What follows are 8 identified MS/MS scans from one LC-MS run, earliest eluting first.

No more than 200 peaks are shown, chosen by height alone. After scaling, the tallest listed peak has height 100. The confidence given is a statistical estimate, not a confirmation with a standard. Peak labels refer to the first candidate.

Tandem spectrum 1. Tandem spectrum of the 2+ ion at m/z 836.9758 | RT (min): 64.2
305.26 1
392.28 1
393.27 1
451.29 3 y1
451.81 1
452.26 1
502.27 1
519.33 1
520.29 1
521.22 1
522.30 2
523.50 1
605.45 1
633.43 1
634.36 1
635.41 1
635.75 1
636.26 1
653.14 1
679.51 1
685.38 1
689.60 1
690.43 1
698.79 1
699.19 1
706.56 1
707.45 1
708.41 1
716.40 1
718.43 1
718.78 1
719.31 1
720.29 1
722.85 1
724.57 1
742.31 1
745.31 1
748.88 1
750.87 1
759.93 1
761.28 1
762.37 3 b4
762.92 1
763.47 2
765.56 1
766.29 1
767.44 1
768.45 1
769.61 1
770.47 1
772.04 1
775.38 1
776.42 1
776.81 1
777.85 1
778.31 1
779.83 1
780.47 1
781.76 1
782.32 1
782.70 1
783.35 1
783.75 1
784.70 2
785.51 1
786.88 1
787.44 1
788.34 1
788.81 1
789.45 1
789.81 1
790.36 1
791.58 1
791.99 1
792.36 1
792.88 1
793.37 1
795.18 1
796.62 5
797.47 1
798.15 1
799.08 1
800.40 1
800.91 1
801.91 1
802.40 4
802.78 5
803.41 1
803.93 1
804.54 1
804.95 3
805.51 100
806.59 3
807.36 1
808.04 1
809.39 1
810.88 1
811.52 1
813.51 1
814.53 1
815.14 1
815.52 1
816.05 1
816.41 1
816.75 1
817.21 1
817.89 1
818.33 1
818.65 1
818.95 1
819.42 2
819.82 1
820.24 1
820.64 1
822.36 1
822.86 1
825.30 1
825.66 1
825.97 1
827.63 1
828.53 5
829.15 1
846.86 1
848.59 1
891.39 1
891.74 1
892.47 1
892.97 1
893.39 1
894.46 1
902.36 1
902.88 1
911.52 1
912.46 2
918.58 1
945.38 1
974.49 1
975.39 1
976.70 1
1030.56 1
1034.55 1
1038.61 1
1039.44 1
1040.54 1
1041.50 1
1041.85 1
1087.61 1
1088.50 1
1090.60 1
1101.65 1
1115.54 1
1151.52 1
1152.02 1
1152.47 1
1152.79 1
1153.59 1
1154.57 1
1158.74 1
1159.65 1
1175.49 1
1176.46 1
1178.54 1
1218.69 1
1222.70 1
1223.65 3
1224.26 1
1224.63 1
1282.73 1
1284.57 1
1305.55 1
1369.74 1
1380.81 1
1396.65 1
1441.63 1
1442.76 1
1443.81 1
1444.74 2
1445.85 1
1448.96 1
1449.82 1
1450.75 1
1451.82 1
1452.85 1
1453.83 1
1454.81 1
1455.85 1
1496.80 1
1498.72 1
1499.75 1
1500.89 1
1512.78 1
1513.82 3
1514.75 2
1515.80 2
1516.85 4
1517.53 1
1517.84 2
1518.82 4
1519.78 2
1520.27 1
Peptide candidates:
1. [+304.2071]-SQLEEM[+15.9949]LAK[+304.2071] | 0.90

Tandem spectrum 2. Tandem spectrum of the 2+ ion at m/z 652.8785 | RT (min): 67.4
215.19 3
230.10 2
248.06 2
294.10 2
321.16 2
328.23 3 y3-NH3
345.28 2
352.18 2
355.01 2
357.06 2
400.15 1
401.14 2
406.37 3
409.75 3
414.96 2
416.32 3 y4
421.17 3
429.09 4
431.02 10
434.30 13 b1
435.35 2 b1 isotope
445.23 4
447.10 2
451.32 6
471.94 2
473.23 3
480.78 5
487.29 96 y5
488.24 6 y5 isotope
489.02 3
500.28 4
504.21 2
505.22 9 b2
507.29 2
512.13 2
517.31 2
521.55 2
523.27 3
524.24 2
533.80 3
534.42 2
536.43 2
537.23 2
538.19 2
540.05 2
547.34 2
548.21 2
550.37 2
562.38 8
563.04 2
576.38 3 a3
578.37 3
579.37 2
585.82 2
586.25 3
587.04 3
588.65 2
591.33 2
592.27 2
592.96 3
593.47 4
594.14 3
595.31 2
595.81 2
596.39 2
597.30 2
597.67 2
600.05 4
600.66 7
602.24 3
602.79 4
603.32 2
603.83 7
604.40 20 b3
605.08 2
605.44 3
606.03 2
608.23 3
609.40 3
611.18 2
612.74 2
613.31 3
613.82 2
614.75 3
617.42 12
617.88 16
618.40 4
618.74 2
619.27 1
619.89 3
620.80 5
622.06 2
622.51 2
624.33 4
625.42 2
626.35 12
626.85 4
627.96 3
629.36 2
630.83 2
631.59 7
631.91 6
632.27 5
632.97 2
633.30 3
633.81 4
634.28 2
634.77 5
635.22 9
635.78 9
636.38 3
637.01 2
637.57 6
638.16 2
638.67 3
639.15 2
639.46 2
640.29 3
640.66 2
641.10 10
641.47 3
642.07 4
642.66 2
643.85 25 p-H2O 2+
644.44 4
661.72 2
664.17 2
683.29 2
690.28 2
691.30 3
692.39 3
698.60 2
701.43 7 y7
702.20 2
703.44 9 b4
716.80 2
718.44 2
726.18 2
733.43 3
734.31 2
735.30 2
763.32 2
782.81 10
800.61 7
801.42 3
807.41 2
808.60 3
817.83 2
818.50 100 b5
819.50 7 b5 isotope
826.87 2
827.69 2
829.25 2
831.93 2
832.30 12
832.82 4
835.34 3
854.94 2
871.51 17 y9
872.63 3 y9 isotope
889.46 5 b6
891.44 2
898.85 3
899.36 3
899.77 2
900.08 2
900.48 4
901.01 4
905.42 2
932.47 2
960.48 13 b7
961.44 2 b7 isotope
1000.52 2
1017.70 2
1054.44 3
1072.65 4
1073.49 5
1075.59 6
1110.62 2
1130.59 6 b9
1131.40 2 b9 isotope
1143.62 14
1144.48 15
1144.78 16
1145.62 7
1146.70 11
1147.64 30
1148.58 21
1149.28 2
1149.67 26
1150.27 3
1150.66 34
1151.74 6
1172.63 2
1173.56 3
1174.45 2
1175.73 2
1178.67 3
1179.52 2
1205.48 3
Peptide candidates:
1. [+304.2071]-EAVVDAALGR | 0.99

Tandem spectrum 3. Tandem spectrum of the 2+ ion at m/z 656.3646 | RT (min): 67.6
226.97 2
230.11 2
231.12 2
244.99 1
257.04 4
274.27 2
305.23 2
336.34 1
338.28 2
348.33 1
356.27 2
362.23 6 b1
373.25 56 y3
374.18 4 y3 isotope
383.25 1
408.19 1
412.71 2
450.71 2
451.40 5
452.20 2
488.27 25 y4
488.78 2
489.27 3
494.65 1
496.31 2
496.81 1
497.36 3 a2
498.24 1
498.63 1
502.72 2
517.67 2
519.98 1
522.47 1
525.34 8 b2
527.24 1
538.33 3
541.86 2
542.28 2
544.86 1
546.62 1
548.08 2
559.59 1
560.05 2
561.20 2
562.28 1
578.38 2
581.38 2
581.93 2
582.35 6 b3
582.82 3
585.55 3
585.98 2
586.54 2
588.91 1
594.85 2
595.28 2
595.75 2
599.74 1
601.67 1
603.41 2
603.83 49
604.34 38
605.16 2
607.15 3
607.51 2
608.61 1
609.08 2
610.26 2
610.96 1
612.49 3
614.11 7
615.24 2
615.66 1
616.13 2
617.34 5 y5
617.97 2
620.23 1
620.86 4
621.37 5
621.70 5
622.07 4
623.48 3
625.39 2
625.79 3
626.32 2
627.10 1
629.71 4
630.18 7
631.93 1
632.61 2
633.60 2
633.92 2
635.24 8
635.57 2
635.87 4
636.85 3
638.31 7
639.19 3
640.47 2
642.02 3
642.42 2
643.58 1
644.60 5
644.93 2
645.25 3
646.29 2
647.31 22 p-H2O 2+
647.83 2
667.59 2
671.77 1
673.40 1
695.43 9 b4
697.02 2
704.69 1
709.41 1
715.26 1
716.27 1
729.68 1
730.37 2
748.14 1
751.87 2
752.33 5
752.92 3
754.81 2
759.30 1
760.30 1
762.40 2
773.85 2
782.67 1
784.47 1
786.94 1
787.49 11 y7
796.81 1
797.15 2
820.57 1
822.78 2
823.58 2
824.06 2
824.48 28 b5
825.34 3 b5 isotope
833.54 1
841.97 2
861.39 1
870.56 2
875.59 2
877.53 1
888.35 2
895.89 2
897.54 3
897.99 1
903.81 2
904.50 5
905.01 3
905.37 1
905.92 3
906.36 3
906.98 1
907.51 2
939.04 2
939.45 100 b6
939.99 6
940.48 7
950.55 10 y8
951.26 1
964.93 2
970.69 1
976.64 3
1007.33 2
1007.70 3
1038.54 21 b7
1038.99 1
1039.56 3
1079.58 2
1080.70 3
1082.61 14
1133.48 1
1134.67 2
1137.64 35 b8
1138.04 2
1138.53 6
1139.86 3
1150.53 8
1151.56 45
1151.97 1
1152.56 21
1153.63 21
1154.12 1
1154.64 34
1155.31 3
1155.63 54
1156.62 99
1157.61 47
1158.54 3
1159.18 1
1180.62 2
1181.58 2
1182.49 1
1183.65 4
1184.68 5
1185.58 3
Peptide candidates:
1. [+304.2071]-GYGLEDVVR | 0.99

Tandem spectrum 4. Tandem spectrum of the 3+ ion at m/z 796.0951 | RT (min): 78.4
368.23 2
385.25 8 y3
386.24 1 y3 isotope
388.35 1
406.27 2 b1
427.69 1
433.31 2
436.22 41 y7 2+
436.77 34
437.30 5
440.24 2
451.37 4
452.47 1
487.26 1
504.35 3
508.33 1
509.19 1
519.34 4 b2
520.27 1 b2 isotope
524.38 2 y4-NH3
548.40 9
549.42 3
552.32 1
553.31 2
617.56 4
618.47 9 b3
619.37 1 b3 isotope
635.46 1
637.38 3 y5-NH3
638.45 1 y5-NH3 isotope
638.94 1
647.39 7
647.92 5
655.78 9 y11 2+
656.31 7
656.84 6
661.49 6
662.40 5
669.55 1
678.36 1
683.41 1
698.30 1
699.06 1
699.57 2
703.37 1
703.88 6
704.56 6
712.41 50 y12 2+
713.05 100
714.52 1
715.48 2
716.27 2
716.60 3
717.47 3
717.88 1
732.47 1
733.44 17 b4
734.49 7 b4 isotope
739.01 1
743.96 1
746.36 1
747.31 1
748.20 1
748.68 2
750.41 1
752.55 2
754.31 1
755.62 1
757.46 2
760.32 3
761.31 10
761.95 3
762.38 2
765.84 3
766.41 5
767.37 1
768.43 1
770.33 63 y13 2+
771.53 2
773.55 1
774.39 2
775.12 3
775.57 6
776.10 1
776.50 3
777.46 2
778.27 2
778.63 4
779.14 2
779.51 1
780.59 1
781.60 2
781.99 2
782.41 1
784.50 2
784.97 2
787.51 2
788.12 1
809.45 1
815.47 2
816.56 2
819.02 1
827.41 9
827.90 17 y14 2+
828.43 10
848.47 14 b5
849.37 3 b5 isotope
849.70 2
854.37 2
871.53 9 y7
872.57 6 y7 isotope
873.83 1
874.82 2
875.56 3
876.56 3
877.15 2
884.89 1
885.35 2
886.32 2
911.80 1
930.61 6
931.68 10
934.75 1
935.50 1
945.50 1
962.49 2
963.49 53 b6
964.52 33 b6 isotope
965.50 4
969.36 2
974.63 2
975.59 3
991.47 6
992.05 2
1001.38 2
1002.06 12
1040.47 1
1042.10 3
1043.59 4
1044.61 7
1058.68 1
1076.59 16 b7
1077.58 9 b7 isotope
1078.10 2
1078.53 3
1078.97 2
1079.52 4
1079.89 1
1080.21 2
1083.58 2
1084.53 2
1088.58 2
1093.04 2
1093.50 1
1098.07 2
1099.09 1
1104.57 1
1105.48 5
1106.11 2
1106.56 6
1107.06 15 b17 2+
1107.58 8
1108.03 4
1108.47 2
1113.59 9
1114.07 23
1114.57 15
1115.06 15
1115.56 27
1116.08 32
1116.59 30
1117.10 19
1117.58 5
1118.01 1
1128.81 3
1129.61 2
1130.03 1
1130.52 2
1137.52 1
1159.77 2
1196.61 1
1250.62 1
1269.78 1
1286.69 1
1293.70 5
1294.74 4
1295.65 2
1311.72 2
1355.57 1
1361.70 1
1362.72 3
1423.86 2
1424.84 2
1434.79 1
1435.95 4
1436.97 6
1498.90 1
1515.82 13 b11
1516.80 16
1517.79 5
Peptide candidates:
1. [+304.2071]-TLVDDDIPLNDGC[+57.0215]LRPLR | 0.99

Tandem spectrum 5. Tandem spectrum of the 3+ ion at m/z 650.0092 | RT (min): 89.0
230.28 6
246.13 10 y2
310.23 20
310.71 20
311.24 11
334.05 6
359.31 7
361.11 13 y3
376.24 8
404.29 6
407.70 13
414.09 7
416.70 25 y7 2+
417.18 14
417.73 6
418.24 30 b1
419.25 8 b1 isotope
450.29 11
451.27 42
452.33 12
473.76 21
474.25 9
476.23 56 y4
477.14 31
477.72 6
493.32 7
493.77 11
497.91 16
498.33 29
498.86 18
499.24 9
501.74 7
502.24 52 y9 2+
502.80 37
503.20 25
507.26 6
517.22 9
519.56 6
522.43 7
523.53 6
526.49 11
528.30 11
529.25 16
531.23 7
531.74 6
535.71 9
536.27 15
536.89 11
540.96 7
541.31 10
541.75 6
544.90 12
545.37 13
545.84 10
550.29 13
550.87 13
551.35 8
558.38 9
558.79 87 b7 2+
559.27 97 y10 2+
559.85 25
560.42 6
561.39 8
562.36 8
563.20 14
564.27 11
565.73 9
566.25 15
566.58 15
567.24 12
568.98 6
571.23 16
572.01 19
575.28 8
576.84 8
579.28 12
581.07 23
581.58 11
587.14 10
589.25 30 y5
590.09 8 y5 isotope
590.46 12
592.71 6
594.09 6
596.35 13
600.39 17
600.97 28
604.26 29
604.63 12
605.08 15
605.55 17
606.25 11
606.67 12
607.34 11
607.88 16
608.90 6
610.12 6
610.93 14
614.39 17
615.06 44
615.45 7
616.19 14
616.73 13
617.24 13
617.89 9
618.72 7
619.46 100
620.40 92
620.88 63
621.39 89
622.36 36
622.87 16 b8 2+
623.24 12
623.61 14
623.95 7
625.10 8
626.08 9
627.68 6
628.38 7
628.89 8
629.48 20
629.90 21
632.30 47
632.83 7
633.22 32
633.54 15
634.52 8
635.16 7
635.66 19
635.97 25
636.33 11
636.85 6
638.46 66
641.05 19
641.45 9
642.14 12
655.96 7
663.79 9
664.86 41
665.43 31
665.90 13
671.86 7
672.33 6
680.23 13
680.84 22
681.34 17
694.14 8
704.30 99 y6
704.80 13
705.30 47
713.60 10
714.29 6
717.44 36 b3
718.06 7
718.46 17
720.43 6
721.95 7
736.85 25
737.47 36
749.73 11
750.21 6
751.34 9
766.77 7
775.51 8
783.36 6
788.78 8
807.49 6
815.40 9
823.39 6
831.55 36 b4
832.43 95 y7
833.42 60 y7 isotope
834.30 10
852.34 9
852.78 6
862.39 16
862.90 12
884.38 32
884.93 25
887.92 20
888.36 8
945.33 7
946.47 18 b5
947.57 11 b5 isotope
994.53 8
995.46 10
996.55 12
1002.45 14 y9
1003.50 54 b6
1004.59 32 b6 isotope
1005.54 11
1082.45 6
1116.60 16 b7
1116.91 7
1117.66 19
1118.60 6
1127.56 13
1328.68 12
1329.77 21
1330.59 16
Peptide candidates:
1. [+304.2071]-IWLNDGLQDIDDAR | 0.99

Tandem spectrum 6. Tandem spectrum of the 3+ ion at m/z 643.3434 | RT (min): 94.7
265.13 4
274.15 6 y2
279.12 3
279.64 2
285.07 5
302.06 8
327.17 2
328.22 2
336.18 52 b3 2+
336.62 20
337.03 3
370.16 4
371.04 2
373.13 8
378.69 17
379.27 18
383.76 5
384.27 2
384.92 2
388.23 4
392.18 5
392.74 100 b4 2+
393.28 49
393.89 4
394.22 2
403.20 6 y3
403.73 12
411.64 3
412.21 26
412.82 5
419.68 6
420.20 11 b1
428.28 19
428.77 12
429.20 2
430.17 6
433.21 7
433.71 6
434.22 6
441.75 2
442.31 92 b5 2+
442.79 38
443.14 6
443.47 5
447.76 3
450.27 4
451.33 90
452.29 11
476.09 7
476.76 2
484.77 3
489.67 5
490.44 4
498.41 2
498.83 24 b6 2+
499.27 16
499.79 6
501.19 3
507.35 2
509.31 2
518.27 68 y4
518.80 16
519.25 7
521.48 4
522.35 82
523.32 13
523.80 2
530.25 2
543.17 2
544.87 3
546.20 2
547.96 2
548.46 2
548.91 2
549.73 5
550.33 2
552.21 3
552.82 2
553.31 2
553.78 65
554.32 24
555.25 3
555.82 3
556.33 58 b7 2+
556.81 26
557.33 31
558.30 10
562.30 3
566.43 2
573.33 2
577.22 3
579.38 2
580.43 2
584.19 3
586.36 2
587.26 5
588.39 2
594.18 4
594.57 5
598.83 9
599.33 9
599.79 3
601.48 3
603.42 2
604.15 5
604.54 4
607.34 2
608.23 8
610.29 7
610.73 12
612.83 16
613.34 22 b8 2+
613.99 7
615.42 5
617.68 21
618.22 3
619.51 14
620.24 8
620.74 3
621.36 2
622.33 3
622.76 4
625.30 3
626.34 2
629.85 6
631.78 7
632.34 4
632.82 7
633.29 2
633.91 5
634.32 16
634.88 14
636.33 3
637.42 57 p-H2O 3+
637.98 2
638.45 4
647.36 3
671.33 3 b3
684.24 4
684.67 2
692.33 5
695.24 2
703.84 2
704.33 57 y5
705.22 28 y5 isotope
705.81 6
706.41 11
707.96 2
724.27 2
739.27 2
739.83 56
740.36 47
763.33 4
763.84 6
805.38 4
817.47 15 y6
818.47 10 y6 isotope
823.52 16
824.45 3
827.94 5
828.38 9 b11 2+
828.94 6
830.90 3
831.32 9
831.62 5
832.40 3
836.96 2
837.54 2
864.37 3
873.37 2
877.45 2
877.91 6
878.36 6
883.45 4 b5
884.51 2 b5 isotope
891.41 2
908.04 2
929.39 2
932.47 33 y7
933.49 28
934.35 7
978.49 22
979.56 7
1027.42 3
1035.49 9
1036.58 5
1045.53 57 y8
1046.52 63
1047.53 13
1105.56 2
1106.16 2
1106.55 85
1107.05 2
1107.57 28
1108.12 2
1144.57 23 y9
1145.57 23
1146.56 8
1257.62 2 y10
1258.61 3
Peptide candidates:
1. [+304.2071]-DHNLVIDLWDEVR | 0.99

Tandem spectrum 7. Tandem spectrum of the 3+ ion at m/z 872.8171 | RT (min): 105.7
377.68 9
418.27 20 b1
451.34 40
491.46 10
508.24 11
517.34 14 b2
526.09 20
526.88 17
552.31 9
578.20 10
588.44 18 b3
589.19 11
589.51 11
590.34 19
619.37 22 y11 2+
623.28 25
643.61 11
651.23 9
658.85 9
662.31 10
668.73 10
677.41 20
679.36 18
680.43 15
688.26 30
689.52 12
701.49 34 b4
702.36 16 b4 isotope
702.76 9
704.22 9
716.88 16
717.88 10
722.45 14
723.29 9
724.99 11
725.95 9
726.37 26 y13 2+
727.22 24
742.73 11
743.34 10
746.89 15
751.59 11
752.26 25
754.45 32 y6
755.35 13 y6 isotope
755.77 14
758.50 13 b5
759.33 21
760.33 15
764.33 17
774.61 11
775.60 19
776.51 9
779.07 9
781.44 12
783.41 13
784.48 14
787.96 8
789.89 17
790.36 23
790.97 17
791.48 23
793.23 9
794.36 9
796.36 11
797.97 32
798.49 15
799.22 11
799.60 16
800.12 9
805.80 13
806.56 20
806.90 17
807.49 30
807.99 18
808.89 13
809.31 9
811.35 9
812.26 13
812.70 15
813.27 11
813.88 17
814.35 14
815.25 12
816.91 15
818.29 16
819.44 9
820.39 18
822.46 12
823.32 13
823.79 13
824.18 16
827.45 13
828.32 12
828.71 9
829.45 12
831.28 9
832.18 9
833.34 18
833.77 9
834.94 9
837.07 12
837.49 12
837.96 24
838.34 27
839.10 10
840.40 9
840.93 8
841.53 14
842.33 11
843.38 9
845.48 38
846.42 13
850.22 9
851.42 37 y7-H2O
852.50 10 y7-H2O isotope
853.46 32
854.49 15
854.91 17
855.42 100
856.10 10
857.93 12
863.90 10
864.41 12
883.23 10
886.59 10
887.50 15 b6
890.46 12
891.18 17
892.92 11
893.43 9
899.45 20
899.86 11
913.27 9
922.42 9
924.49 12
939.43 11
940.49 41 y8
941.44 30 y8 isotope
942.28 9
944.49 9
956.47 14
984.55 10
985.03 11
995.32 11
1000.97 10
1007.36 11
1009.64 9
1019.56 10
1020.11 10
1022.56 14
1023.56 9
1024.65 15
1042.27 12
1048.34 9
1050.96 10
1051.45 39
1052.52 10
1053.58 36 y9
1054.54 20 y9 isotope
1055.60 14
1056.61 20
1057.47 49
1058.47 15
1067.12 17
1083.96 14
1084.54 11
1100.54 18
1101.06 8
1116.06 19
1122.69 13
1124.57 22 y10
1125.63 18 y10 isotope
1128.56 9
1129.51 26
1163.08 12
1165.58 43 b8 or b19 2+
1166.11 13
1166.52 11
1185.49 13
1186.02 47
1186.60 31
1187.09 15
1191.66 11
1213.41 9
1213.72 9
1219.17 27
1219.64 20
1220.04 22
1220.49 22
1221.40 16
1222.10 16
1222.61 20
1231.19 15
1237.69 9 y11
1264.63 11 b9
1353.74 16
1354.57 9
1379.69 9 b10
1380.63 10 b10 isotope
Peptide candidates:
1. [+304.2071]-IVAIGEYDVDLALADHMVVLR | 0.99

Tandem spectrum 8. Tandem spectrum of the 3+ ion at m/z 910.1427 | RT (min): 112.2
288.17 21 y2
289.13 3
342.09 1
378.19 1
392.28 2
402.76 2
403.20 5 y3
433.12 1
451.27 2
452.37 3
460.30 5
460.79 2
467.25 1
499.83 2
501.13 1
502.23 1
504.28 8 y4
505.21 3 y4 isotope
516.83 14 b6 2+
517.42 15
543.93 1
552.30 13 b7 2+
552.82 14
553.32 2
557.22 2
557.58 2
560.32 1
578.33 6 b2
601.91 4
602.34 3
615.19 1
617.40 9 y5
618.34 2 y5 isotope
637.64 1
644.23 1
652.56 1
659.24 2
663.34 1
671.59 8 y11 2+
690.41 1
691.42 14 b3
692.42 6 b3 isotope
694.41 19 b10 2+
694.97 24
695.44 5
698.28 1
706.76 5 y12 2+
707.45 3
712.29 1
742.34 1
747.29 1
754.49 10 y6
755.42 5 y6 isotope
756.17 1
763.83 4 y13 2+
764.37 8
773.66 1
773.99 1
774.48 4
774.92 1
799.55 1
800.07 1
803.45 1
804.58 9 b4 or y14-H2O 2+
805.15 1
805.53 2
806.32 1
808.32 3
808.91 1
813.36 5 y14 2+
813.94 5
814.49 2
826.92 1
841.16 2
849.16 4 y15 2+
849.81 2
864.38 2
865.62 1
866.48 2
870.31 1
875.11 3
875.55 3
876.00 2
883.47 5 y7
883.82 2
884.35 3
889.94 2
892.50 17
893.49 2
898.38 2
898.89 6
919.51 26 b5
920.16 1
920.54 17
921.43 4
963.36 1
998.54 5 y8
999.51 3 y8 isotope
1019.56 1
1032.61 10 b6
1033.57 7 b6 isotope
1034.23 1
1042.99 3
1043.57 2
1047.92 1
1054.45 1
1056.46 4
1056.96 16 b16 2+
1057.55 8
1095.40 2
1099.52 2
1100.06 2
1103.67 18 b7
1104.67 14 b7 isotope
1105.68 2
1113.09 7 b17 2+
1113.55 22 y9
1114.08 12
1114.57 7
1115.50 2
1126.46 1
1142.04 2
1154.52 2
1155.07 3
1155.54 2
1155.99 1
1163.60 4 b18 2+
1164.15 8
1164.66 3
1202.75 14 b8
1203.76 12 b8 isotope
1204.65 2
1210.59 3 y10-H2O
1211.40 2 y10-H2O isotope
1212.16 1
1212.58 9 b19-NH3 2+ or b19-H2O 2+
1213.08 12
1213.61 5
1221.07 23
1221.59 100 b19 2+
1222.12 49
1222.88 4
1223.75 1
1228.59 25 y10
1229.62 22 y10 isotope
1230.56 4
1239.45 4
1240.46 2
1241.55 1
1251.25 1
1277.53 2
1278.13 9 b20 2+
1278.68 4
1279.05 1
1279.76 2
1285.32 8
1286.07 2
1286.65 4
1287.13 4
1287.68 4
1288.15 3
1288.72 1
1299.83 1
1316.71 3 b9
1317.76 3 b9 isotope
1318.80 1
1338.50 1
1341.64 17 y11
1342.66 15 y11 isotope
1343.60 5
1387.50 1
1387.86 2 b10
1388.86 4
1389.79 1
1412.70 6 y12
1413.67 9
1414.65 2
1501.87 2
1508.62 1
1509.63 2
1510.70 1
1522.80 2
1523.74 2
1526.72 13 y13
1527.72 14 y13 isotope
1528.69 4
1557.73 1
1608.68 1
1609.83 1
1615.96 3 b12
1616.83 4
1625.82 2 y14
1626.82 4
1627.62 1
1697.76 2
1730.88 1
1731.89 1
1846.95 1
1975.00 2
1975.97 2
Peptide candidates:
1. [+304.2071]-SWLLDLAVNALDDDEHLTDLR | 0.99

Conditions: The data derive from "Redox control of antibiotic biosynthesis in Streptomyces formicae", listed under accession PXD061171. Sample organism: Streptomyces formicae. Sample conditions: material: whole-cell biomass; medium: SFM agar; time: 5 days growth. The sample was digested using trypsin. Setup: Orbitrap Eclipse, CID. The fragment scans are low resolution (about ±0.5 m/z).